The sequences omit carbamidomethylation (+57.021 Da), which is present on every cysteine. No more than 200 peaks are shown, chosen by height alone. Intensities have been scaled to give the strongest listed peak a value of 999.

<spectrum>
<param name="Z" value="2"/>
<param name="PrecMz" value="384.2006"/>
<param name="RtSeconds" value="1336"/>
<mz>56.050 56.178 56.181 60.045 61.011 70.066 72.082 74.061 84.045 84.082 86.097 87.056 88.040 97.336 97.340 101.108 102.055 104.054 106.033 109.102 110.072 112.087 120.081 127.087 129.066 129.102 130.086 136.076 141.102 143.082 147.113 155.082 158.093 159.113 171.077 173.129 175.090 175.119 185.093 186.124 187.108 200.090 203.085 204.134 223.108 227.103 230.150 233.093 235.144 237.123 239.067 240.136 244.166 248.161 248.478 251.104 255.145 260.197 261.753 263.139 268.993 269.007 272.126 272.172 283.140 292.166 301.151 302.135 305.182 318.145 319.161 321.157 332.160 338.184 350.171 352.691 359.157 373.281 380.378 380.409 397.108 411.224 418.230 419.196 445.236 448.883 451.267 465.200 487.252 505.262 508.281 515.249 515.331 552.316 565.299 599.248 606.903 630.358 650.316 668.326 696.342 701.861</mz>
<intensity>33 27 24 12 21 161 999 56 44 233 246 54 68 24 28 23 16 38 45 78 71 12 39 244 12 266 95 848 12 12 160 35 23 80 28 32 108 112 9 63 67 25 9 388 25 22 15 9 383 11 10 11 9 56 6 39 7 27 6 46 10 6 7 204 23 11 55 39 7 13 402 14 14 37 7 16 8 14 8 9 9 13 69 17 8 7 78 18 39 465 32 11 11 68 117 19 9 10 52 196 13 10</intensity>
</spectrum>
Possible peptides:
1. VYSVDGK: very high, 99%
Modifications: none
Chemical formula: C34H54N8O12
Monoisotopic mass: 766.3861 Da
Share of listed intensity explained: 65%
Bond coverage: 6 of 6
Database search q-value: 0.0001
Stretches of unproven order: none
Assigned peaks: 60.045 [S immonium] | 72.082 [V immonium] | 84.082 [K-NH3 immonium] | 88.040 [D immonium] | 101.108 [K immonium] | 129.102 [y1-H2O] | 130.086 [y1-NH3] | 136.076 [Y immonium] | 147.113 [y1] | 186.124 [y2-H2O] | 187.108 [y2-NH3] | 204.134 [y2] | 223.108 [internal YS-CO] | 233.093 [internal YS-H2O] | 235.144 [a2] | 251.104 [internal YS] | 263.139 [b2] | 272.126 [internal VDG] | 301.151 [y3-H2O] | 302.135 [y3-NH3] | 319.161 [y3] | 332.160 [b3-H2O] | 350.171 [b3] | 359.157 [internal SVDG] | 418.230 [y4] | 465.200 [internal YSVD] | 487.252 [y5-H2O] | 505.262 [y5] | 650.316 [y6-H2O] | 668.326 [y6]

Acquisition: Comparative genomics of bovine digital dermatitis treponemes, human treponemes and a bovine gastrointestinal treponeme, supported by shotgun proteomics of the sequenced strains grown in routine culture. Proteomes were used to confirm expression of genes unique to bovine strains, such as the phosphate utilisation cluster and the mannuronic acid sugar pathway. Sample details: organism: Treponema phagedenis; material: cell pellet. Proteolytic enzyme: trypsin. The measurements were made on Q Exactive.